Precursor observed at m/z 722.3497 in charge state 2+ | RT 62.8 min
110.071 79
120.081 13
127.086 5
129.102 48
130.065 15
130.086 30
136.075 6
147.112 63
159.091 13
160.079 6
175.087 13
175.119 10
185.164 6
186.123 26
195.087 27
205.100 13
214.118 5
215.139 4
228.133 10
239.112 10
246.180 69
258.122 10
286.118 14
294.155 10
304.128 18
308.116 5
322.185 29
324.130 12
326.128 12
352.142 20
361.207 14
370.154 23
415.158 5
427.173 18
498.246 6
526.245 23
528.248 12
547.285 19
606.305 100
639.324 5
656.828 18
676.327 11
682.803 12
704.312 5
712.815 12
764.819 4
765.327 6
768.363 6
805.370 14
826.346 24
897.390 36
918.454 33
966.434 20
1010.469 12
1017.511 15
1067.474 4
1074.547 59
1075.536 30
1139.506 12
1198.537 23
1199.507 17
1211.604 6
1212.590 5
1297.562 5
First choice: MTHGVLEEWDVK
Confidence: 99%
Modified residues: none
Formula: C64H98N16O20S
Error: -1.1 ppm
Intensity explained: 62%
Taxon: Homo sapiens
Labelled peaks:
y10++	606.305
imm(H)	110.071
y2	246.180
y1	147.112
y9	1074.547
y1-H2O	129.102
y7	918.454
y1-NH3	130.086
HG internal	195.087
b5	526.245
b3	370.154
b3-H2O	352.142
y4	547.285
b4	427.173
y11++	656.828
y8	1017.511
y3	361.207
y6	805.370
imm(W)	159.091
a2	205.100
y5	676.327
HGV internal	294.155
TH internal	239.112
a5	498.246
b7	768.363
y10	1211.604
b6	639.324

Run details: The sample was prepared from Homo sapiens. Sample details: strain: K562; treatment: none (nuclear proteome); extract: nuclear extract, FASP digest; method: label-free, SAX fractionation; fraction: SAX pH 4. The experiment used HCD for fragmentation.